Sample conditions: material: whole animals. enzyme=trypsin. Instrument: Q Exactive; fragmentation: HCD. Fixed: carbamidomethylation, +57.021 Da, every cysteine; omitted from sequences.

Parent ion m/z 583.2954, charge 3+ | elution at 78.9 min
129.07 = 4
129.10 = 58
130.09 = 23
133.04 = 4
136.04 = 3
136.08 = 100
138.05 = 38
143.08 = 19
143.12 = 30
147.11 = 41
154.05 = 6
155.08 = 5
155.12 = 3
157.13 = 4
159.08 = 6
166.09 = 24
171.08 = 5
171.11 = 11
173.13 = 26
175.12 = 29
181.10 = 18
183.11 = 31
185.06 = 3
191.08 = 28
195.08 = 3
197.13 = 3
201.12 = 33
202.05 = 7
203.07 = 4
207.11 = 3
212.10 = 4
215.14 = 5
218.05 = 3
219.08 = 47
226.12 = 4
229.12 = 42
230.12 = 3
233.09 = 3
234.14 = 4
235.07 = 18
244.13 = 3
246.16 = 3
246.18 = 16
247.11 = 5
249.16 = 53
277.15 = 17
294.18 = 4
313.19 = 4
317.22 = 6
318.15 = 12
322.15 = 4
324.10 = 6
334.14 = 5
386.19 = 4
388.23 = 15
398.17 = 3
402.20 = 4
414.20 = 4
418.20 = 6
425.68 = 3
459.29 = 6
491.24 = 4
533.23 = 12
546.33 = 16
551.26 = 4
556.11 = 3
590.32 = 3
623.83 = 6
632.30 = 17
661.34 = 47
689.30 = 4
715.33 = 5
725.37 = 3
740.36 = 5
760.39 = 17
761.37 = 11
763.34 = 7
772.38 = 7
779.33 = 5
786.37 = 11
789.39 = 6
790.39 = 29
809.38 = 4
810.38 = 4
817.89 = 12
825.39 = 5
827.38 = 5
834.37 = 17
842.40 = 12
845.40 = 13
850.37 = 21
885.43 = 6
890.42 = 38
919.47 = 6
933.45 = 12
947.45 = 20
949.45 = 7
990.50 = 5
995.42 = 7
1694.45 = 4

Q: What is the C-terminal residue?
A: That is lysine (K).

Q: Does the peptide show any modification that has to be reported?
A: Yes; deamidation on N11.

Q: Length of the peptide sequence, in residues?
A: 17 residues in total.

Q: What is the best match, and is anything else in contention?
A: LDASDKQSIEN(deam)SAAAVK
Estimated probability: 0.98

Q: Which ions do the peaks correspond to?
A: [(129.10, "y1-H2O"), (130.09, "y1-NH3"), (147.11, "y1"), (201.12, "a2"), (229.12, "b2"), (246.18, "y2"), (313.19, "internal AAAV"), (317.22, "y3"), (402.20, "internal ASDK"), (414.20, "b8-H2O 2+"), (459.29, "y5"), (546.33, "y6"), (623.83, "y12 2+"), (740.36, "b7-H2O"), (760.39, "y15 2+"), (772.38, "y8-H2O"), (790.39, "y8"), (809.38, "y16-NH3 2+"), (817.89, "y16 2+"), (827.38, "b8-H2O"), (845.40, "b8"), (990.50, "y10")]

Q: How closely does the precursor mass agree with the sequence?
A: By calculation the m/z is 583.2951, which means an error of +0.5 ppm.

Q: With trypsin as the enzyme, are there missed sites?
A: Yes, 1; the enzyme did not cut after K6.